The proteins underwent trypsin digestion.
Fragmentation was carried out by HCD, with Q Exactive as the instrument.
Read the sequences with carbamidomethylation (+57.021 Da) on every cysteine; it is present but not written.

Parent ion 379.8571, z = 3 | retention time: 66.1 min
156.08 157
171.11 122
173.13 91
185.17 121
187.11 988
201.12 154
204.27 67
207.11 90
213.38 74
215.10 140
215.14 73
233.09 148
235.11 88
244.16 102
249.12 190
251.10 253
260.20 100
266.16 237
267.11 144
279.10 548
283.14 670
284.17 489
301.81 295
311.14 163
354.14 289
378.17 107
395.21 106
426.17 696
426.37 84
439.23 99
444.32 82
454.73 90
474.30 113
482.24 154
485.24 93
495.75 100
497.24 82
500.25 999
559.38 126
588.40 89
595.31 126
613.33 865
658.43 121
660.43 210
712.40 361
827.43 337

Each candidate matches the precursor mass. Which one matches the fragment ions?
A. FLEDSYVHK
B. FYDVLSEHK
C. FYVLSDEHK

B.

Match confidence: high, 99%
Explained peaks: 173.13 is LS-CO internal, 187.11 is DV-CO internal, 201.12 is LS internal, 207.11 is y3++, 215.10 is DV internal, 251.10 is YD-CO internal, 266.16 is y2-H2O, 267.11 is EH internal, 279.10 is YD internal, 283.14 is a2, 284.17 is y2, 311.14 is b2, 354.14 is SEH internal, 378.17 is YDV internal, 395.21 is y3-H2O, 426.17 is b3, 482.24 is y4-H2O, 495.75 is y8++, 500.25 is y4, 595.31 is y5-H2O, 613.33 is y5, 712.40 is y6, 827.43 is y7